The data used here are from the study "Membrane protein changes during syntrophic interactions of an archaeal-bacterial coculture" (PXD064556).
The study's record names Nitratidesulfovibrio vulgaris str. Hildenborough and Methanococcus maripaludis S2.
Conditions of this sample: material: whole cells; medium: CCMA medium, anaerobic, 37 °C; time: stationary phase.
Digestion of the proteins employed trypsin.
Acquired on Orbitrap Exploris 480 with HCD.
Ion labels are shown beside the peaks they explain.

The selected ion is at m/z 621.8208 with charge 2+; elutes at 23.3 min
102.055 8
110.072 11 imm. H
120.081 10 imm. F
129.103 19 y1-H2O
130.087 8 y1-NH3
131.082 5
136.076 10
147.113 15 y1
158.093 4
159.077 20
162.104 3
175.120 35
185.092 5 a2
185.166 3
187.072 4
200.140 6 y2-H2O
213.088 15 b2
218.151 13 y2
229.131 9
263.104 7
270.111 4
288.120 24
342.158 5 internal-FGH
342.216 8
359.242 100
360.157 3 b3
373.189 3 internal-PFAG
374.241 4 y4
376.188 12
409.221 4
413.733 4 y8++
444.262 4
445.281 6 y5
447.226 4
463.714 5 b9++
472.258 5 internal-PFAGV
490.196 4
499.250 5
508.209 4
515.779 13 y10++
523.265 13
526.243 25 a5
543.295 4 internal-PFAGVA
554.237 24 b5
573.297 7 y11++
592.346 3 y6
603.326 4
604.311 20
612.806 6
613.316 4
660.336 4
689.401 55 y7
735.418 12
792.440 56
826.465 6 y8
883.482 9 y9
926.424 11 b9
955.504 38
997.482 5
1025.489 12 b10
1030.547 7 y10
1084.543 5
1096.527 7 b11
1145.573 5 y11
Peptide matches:
- PDFGHPFAGVAK (confidence 0.99)
PTMs: none
Elemental formula: C59H83N15O15
Mass error: +6.2 ppm
Intensity explained: 42%
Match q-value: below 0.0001
Protein: Rubrerythrin diiron-binding domain-containing protein (MMP1608, Q6LWU6)
Residues whose order the peaks leave open: none